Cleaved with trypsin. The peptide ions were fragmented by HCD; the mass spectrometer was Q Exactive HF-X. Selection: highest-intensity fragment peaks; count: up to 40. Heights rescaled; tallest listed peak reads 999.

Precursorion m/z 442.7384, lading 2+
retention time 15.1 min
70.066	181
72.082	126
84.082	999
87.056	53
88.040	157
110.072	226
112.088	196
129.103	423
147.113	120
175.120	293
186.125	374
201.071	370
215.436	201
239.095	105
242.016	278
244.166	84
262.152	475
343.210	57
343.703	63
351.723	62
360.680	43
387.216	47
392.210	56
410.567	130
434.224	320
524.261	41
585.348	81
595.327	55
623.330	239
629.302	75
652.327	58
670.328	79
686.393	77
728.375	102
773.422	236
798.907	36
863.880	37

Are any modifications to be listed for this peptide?
No, none.

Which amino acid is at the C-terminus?
It is arginine (R).

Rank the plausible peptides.
RVHTESR (prob. 0.90)

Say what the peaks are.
[(72.082, "immonium V"), (110.072, "immonium H"), (112.088, "immonium R-NH3"), (175.120, "y1+"), (262.152, "y2+"), (434.224, "precursor-NH3++"), (623.330, "b5+"), (629.302, "y5+"), (728.375, "y6+")]

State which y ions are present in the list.
y1, y2, y5 and y6.

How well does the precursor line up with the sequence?
m/z (calc) = 442.7385; error = -0.2 ppm.

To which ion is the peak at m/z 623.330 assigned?
Ion b5+ is the peak at m/z 623.330: the first 5 residues (RVHTE), charge 1+.

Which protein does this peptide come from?
Kinesin-like protein KIF20A (Kif20a, P97329), residues 243 to 249.